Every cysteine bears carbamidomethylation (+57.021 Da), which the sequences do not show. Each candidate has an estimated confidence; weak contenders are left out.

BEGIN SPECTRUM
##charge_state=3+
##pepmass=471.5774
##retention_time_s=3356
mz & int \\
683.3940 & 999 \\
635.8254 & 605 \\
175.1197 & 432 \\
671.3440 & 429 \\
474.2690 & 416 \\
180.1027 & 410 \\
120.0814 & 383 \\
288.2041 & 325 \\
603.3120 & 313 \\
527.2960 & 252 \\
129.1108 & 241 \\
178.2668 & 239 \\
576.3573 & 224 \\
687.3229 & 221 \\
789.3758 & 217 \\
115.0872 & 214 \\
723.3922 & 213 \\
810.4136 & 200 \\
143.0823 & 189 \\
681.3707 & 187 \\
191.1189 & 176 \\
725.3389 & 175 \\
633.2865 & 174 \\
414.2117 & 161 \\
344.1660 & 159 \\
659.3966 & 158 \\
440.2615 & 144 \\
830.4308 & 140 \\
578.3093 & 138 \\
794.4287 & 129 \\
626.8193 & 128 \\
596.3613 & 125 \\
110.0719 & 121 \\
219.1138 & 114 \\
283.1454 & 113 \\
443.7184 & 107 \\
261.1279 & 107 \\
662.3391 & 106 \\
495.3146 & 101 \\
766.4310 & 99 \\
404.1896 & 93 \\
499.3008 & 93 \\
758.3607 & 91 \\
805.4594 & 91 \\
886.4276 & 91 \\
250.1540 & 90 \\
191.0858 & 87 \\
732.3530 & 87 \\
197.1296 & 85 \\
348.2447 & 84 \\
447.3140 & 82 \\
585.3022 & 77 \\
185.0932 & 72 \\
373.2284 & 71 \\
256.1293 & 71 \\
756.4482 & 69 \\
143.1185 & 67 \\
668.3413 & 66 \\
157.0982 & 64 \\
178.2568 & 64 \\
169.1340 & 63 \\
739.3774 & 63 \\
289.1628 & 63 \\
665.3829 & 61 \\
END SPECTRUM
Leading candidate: AADRLPGEEGELR [very high, 99%]
Molecular formula: C58H97N19O22; Calculated mass: 1411.7056 Da; Explained intensity: 42%; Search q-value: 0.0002; Organism: Rhizobium etli; Observed mass: 1411.710 Da; Residues the ladder does not order: G10-E11
Peaks accounted for:
m/z 635.8254: y11 2+
m/z 175.1197: y1
m/z 671.3440: y12 2+
m/z 474.2690: y4
m/z 288.2041: y2
m/z 603.3120: y5
m/z 527.2960: b5
m/z 789.3758: y7
m/z 115.0872: a2
m/z 810.4136: b8
m/z 143.0823: b2
m/z 681.3707: b7
m/z 414.2117: b4
m/z 578.3093: y10 2+
m/z 626.8193: y11-H2O 2+
m/z 443.7184: y8 2+
m/z 662.3391: y12-H2O 2+
m/z 499.3008: a5
m/z 886.4276: y8
m/z 732.3530: y6
m/z 585.3022: y5-H2O

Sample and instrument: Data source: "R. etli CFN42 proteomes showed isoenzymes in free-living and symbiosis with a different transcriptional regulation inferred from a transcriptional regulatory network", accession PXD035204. Organism(s): Rhizobium etli CFN 42. Cells lysed in urea/CHAPS, reduced, alkylated with IAA, ethanol-precipitated, lysines chemically acetylated, trypsin-digested, SDC removed; nano-LC-MS/MS on Orbitrap, MaxQuant label-free identification. Sample conditions: strain: CFN42; material: bacteroids from root nodules; setting: symbiosis with Phaseolus vulgaris; time: 18 days post-inoculation. The peptides result from digestion with trypsin. The instrument was LTQ, and the fragmentation method was HCD.